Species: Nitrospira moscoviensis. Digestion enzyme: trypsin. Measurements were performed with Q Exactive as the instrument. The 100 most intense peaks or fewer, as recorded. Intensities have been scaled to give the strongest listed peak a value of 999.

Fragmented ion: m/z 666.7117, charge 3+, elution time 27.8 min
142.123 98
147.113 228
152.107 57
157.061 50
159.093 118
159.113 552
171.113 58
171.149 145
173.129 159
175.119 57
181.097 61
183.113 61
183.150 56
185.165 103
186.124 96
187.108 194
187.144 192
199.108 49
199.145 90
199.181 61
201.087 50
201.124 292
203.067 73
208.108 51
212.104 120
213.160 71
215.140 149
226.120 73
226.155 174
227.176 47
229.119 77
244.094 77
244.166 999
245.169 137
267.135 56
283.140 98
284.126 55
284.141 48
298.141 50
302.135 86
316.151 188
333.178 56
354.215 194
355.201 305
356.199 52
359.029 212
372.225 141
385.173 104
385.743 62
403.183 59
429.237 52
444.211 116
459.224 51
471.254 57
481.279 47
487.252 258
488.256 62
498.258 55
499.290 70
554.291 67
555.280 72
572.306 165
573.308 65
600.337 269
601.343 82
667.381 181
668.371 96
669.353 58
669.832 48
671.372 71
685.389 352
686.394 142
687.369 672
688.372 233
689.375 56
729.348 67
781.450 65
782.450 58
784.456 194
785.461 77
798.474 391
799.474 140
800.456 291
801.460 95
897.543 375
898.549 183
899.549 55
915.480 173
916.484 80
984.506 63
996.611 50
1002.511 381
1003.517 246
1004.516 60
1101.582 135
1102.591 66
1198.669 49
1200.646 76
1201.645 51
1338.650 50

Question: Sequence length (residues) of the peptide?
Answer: It has 18 residues.

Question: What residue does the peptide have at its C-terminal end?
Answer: Lysine, K.

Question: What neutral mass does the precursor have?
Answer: The expression (m/z − 1.00728) × 3 evaluates to 1997.113 Da.

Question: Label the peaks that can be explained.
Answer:
mz,ion
147.113,y1
244.166,y2
372.225,y3
487.252,y4
600.337,y5
687.369,y6
800.456,y7
915.480,y8
1002.511,y9
1101.582,y10
1200.646,y11
215.140,b2
444.211,b4
572.306,b5
685.389,b6
798.474,b7
897.543,b8
996.611,b9
1198.669,b11
226.155,y2-H2O
354.215,y3-H2O
355.201,y3-NH3
669.353,y6-H2O
984.506,y9-H2O
554.291,b5-H2O
555.280,b5-NH3
781.450,b7-NH3
187.144,a2
159.113,int. VS-CO
171.149,int. VV-CO
173.129,int. LS-CO
183.113,int. LS-H2O
185.165,int. IV-CO
187.108,int. VS
199.145,int. VV
199.181,int. LI-CO
201.124,int. LS
203.067,int. SD
213.160,int. IV
226.120,int. QP
227.176,int. LI
229.119,int. DL
244.094,int. DQ
284.126,int. VSD-H2O
298.141,int. SDL-H2O
302.135,int. VSD
316.151,int. SDL
403.183,int. SDLS
429.237,int. DLSL
459.224,int. TDNK
471.254,int. DNKL
245.169,y2 13C
488.256,y4 13C
573.308,b5 13C
601.343,y5 13C
686.394,b6 13C
688.372,y6 13C
689.375,y6 13C2
782.450,b7-NH3 13C
799.474,b7 13C
801.460,y7 13C
898.549,b8 13C
899.549,b8 13C2
916.484,y8 13C
1003.517,y9 13C
1004.516,y9 13C2
1102.591,y10 13C
1201.645,y11 13C

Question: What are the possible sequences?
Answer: LTDNKLIVVSDLSLDQPK [near certain]

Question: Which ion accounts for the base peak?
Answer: Assignment for m/z 244.166: y2, i.e. the last 2 residues (PK), charge 1+.